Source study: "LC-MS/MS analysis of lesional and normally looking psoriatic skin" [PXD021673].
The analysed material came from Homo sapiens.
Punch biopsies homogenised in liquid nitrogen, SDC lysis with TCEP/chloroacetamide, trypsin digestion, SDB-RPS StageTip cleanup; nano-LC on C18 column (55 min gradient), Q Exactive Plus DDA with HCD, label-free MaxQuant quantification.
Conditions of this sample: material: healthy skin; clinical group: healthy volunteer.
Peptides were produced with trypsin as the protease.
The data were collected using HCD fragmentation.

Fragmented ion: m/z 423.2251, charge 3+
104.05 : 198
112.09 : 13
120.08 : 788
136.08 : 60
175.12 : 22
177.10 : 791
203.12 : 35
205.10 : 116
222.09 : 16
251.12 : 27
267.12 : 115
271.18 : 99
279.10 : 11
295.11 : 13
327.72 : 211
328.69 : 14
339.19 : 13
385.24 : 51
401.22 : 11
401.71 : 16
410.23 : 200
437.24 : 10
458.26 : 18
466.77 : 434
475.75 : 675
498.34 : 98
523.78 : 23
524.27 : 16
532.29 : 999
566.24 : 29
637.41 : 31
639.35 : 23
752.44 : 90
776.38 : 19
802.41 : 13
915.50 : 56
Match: GFMYDRPLRL
ID confidence: 99%
Chemical formula: C58H90N16O14S | Precursor error: -0.7 ppm | Share of listed intensity explained: 77% | Bond coverage: 5 of 9 | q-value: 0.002 | Protein: Collagen alpha-3(VI) chain (COL6A3, P12111) | Protein positions: 1999-2008 | Peptide ends: one end was not made by the enzyme | Residues whose order the peaks leave open: G1-F2, P7-L10
Ion assignments: {"immonium M": 104.05, "immonium R-NH3": 112.09, "immonium F": 120.08, "immonium Y": 136.08, "a2": 177.10, "b2": 205.10, "int MY-CO": 267.12, "int YD": 279.10, "int MY": 295.11, "y5²⁺": 327.72, "y6²⁺": 385.24, "y7²⁺": 466.77, "y4": 498.34, "y8-NH3²⁺": 523.78, "y8²⁺": 532.29, "int MYDR": 566.24, "y5-NH3": 637.41, "y6-NH3": 752.44, "y7-NH3": 915.50}